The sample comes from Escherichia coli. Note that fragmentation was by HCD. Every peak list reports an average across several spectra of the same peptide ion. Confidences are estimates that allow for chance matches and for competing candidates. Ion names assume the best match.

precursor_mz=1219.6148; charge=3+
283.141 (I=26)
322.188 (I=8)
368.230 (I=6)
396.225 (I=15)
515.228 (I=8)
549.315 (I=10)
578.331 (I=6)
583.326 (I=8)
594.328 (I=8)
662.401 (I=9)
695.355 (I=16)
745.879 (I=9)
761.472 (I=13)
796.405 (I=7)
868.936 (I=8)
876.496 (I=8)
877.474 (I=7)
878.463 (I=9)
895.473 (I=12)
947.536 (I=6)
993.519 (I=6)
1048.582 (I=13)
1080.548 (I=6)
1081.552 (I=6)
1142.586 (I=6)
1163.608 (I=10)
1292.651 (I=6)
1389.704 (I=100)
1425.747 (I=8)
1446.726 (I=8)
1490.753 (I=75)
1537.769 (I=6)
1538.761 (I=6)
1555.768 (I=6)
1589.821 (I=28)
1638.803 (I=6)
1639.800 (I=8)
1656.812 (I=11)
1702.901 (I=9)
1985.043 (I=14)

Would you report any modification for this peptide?
Yes, report oxidation on M13.

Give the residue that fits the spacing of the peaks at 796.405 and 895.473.
The gap amounts to 99.068; the matching residue is valine (V) at residue mass 99.068.

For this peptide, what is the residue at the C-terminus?
Arginine, symbol R.

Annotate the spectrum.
[(283.141, "int PNA"), (322.188, "y2"), (396.225, "int PNAL"), (515.228, "b5"), (549.315, "y4"), (594.328, "int PNTPAL"), (662.401, "y5"), (695.355, "y12++"), (745.879, "y13++"), (761.472, "y6"), (796.405, "b8"), (876.496, "y7"), (895.473, "b9"), (947.536, "y8"), (1048.582, "y9"), (1080.548, "b11"), (1081.552, "b11 13C"), (1163.608, "y10"), (1292.651, "y11"), (1389.704, "y12"), (1490.753, "y13"), (1589.821, "y14"), (1702.901, "y15"), (1985.043, "y18")]

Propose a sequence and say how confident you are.
AMPNTPALVNAGM(ox)TSVTPNALVTPEDTADVLNIFR (confidence 0.99)

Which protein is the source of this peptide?
Pyrroline-5-carboxylate reductase (proC, P0A9L8), residues 118 to 152.

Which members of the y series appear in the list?
y2, y4, y5, y6, y7, y8, y9, y10, y11, y12, y13, y14, y15 and y18.